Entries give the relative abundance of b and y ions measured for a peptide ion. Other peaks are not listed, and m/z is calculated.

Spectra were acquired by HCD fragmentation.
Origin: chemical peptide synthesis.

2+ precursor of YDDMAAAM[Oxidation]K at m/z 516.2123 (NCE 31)
  147.11 ... 74 "y1"
  279.10 ... 85 "b2"
  294.15 ... 58 "y2"
  365.19 ... 45 "y3"
  394.12 ... 100 "b3"
  436.22 ... 50 "y4"
  507.26 ... 82 "y5"
  525.16 ... 2 "b4"
  596.20 ... 8 "b5"
  638.30 ... 36 "y6"
  753.33 ... 83 "y7"
  868.35 ... 68 "y8"

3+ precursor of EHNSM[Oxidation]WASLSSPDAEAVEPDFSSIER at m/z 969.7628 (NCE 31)
  175.12 ... 26 "y1"
  267.11 ... 7 "b2"
  296.16 ... 1 "y5(2+)"
  304.16 ... 5 "y2"
  381.15 ... 4 "b3"
  417.25 ... 3 "y3"
  436.67 ... 2 "b7(2+)"
  468.18 ... 2 "b4"
  475.73 ... 17 "y8(2+)"
  480.19 ... 2 "b8(2+)"
  504.28 ... 4 "y4"
  540.25 ... 4 "y9(2+)"
  591.31 ... 13 "y5"
  615.22 ... 4 "b5"
  625.31 ... 4 "y11(2+)"
  672.29 ... 1 "b12(2+)"
  738.38 ... 18 "y6"
  765.32 ... 2 "b14(2+)"
  801.30 ... 4 "b6"
  829.84 ... 9 "b15(2+)"
  831.39 ... 2 "y15(2+)"
  853.41 ... 10 "y7"
  865.36 ... 4 "b16(2+)"
  872.34 ... 17 "b7"
  918.42 ... 2 "y17(2+)"
  950.46 ... 100 "y8"
  959.37 ... 6 "b8"
  1018.48 ... 2 "y19(2+)"
  1072.45 ... 9 "b9"
  1079.50 ... 45 "y9"
  1159.48 ... 5 "b10"
  1178.57 ... 28 "y10"
  1202.51 ... 1 "b22(2+)"
  1220.55 ... 1 "y22(2+)"
  1249.61 ... 15 "y11"
  1302.56 ... 1 "b24(2+)"
  1343.57 ... 1 "b12"
  1378.65 ... 4 "y12"
  1389.62 ... 1 "y25(2+)"
  1449.69 ... 2 "y13"
  1458.60 ... 1 "b13"
  1529.63 ... 2 "b14"
  1661.77 ... 1 "y15"
  1828.78 ... 1 "b17"
  1835.83 ... 2 "y17"

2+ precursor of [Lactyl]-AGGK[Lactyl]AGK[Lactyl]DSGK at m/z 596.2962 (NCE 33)
  144.07 ... 6 "b1"
  147.11 ... 13 "y1"
  201.09 ... 19 "b2"
  204.13 ... 6 "y2"
  258.11 ... 17 "b3"
  291.17 ... 17 "y3"
  406.19 ... 17 "y4"
  451.22 ... 5 "b8(2+)"
  458.22 ... 17 "b4"
  467.75 ... 8 "y8(2+)"
  496.26 ... 2 "y9(2+)"
  524.77 ... 2 "y10(2+)"
  529.26 ... 3 "b5"
  606.31 ... 7 "y5"
  663.33 ... 64 "y6"
  734.37 ... 100 "y7"
  901.43 ... 12 "b8"
  934.48 ... 9 "y8"
  991.51 ... 9 "y9"
  1048.53 ... 8 "y10"

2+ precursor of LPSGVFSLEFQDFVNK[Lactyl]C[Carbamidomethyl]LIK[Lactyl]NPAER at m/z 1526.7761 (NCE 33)
  175.12 ... 37 "y1"
  304.16 ... 16 "y2"
  355.20 ... 24 "b4"
  454.27 ... 23 "b5"
  472.25 ... 100 "y4"
  586.29 ... 40 "y5"
  786.41 ... 65 "y6"
  899.49 ... 20 "y7"

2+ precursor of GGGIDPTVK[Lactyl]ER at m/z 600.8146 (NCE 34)
  172.07 ... 6 "b3"
  175.12 ... 34 "y1"
  285.16 ... 6 "b4"
  304.16 ... 4 "y2"
  400.18 ... 2 "b5"
  401.23 ... 14 "y6(2+)"
  497.24 ... 4 "b6"
  504.28 ... 12 "y3"
  572.30 ... 4 "y10(2+)"
  603.35 ... 7 "y4"
  704.39 ... 10 "y5"
  801.45 ... 100 "y6"
  916.47 ... 40 "y7"

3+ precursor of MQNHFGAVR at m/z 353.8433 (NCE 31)
  137.60 ... 1 "y2(2+)"
  175.12 ... 41 "y1"
  201.63 ... 1 "y4(2+)"
  256.11 ... 3 "b4(2+)"
  260.11 ... 8 "b2"
  274.19 ... 10 "y2"
  275.16 ... 9 "y5(2+)"
  343.69 ... 36 "y6(2+)"
  345.22 ... 23 "y3"
  374.15 ... 4 "b3"
  400.71 ... 26 "y7(2+)"
  402.25 ... 100 "y4"
  464.74 ... 14 "y8(2+)"
  511.21 ... 8 "b4"
  549.31 ... 76 "y5"
  686.37 ... 19 "y6"
  800.42 ... 1 "y7"

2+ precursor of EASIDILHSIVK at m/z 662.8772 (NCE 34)
  147.11 ... 33 "y1"
  201.09 ... 30 "b2"
  246.18 ... 21 "y2"
  288.12 ... 24 "b3"
  348.72 ... 1 "y6(2+)"
  359.27 ... 7 "y3"
  401.20 ... 2 "b4"
  405.27 ... 3 "y7(2+)"
  446.30 ... 33 "y4"
  462.78 ... 11 "y8(2+)"
  516.23 ... 9 "b5"
  519.32 ... 8 "y9(2+)"
  562.84 ... 15 "y10(2+)"
  583.36 ... 50 "y5"
  598.36 ... 5 "y11(2+)"
  629.31 ... 3 "b6"
  696.44 ... 50 "y6"
  742.40 ... 2 "b7"
  809.52 ... 31 "y7"
  924.55 ... 100 "y8"
  1037.64 ... 21 "y9"
  1079.57 ... 3 "b10"
  1124.67 ... 34 "y10"
  1178.64 ... 4 "b11"
  1195.70 ... 2 "y11"

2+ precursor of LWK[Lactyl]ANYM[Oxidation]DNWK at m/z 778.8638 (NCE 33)
  147.11 ... 24 "y1"
  300.17 ... 44 "b2"
  333.19 ... 13 "y2"
  447.24 ... 27 "y3"
  500.29 ... 38 "b3"
  562.26 ... 15 "y4"
  709.30 ... 18 "y5"
  872.36 ... 27 "y6"
  986.40 ... 46 "y7"
  1057.44 ... 100 "y8"
  1257.56 ... 52 "y9"

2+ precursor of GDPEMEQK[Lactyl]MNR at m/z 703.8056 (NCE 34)
  173.06 ... 5 "b2"
  175.12 ... 26 "y1"
  270.11 ... 6 "b3"
  289.16 ... 13 "y2"
  399.15 ... 8 "b4"
  420.20 ... 21 "y3"
  504.73 ... 1 "y7(2+)"
  530.19 ... 5 "b5"
  616.75 ... 6 "b10(2+)"
  617.78 ... 47 "y9(2+)"
  620.32 ... 23 "y4"
  659.23 ... 3 "b6"
  675.29 ... 3 "y10(2+)"
  748.38 ... 39 "y5"
  877.42 ... 62 "y6"
  1008.46 ... 100 "y7"
  1137.50 ... 40 "y8"
  1234.56 ... 13 "y9"

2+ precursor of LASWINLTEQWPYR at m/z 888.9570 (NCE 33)
  175.12 ... 23 "y1"
  185.13 ... 21 "b2"
  272.16 ... 16 "b3"
  435.24 ... 30 "y3"
  458.24 ... 8 "b4"
  621.31 ... 21 "y4"
  749.37 ... 21 "y5"
  878.42 ... 21 "y6"
  979.46 ... 62 "y7"
  1092.55 ... 34 "y8"
  1206.59 ... 100 "y9"
  1319.67 ... 53 "y10"
  1505.75 ... 6 "y11"
  1592.79 ... 7 "y12"